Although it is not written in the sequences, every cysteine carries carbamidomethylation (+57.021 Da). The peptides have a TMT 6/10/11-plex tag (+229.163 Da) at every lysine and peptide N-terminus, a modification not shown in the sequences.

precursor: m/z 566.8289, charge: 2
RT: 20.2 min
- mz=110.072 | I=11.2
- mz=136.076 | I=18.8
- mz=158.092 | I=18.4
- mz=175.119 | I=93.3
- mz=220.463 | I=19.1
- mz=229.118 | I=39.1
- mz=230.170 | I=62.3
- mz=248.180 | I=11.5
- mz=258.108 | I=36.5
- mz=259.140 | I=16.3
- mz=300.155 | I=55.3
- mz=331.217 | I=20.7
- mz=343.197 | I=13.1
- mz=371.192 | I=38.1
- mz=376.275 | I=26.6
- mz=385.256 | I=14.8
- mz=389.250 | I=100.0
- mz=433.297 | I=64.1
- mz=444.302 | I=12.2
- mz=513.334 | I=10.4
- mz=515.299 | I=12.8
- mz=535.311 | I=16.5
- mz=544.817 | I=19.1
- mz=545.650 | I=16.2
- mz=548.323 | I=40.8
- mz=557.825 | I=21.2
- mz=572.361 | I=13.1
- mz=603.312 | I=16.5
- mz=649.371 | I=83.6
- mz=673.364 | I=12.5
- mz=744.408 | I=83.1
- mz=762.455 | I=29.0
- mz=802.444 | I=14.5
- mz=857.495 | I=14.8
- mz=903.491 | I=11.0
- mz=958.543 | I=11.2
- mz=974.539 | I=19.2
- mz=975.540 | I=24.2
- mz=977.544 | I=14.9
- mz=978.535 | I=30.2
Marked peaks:
ion	m/z
y1	175.119
y3	389.250
y7	802.444
b1	331.217
b2	444.302
b3	572.361
b5	744.408
b6	857.495
b7	958.543
y1-17	158.092
y2-17	259.140
precursor-18(2+)	557.825
whole tag	230.170
Top hit: TLQGDLTR
ID confidence: firm, 99%
Elemental formula: C45[13C]4H86N13[15N]O16 | Monoisotopic mass: 1131.6451 Da | Explained intensity: 41% | Bonds covered: 6 of 7 | Protein: M23 family metallopeptidase (DQK91_15755, A0A6P1ZEL9) | Protein's organism: Oceanidesulfovibrio marinus | Measured neutral mass: 1131.643 Da

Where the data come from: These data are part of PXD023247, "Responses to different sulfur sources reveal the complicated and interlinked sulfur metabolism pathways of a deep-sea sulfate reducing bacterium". The sample was obtained from Oceanidesulfovibrio marinus. The sample: run type: fraction series; strain: CS1; material: cells. Enzyme: trypsin. Recorded with HCD fragmentation (instrument: Q Exactive Plus).